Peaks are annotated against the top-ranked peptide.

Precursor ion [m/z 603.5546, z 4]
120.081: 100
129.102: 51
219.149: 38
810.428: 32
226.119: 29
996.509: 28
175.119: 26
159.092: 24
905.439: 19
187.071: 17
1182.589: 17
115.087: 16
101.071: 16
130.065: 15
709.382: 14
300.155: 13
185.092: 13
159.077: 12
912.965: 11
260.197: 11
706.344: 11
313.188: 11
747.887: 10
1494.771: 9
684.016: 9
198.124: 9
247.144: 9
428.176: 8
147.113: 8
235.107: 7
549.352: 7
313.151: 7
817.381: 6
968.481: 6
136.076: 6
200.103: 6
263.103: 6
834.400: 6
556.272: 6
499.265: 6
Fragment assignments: {"175.119": "y1 +R", "549.352": "y4 +FVK", "709.382": "y5 +C[+57.0215]", "810.428": "y6 +T", "996.509": "y7 +W", "1182.589": "y8 +W", "1494.771": "y11 +PSK", "747.887": "y11^2", "912.965": "y14^2 +SDK", "684.016": "y16^3 +PQ", "247.144": "b2 +VF", "968.481": "y15-17^2", "219.149": "a2", "185.092": "internal-PS", "198.124": "internal-PQ-28", "226.119": "internal-PQ", "235.107": "internal-FD-28", "263.103": "internal-FD", "313.151": "internal-PQS", "313.188": "internal-KPS", "428.176": "internal-DPQS", "499.265": "internal-PSKW", "556.272": "internal-PQSDK", "101.071": "Imm-Q", "120.081": "Imm-F", "159.092": "Imm-W"}
Best match: VFDPQSDKPSKWWTC[+57.0215]FVKR (very strong, 99%)
PTMs: carbamidomethylation on C15 | Elemental formula: C112H163N29O29S | Calculated monoisotopic mass: 2410.1892 Da | Intensity explained: 70% | Bonds covered: 10 of 18 | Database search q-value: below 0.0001 | Protein: Actin-related protein 2/3 complex subunit 3 (Arpc3, Q9JM76) | Protein positions: 148-166 | Organism: Mus musculus | Order taken from the database: V1-F2, P4-Q5, S6-K8, P9-K11, F16-K18

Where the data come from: Species of origin: Mus musculus. Recorded for this sample: strain: C57BL/6J; material: hippocampus; time: 7 days after status epilepticus induction. Digested with trypsin. Instrument used: Q Exactive.